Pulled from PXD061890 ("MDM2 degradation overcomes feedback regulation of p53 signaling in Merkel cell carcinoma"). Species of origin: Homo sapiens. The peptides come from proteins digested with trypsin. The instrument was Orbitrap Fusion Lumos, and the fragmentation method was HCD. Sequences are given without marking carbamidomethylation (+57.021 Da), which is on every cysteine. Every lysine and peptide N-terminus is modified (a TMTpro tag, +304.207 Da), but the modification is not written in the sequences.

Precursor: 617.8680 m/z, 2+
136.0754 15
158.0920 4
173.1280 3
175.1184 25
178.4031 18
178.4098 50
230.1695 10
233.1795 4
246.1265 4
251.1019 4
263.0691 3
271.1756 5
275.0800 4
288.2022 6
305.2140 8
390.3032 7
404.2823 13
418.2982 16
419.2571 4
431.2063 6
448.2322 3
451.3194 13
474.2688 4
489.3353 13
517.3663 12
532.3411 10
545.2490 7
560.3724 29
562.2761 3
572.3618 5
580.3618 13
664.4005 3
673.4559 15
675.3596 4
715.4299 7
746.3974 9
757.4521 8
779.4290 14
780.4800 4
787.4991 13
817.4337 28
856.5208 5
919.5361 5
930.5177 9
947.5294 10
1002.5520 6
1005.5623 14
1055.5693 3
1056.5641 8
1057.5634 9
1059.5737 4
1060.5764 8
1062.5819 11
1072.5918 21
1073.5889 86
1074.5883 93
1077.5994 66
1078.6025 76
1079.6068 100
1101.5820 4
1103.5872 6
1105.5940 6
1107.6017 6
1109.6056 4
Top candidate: LAALNCLR (very high)
Share of listed intensity explained: 22%
Backbone bonds with an ion: 7 of 7
Taxon: Homo sapiens
Neutral mass: 1233.721 Da
Specificity: one end was not made by the enzyme
Order taken from the database: none
Assignments: 158.0920 y_1-NH3, 175.1184 y_1, 271.1756 y_2-NH3, 288.2022 y_2, 305.2140 tag ion, 390.3032 a_1, 418.2982 b_1, 431.2063 y_3-NH3, 448.2322 y_3, 489.3353 b_2, 545.2490 y_4-NH3, 560.3724 b_3, 562.2761 y_4, 673.4559 b_4, 675.3596 y_5, 746.3974 y_6, 787.4991 b_5, 817.4337 y_7, 919.5361 a_6, 947.5294 b_6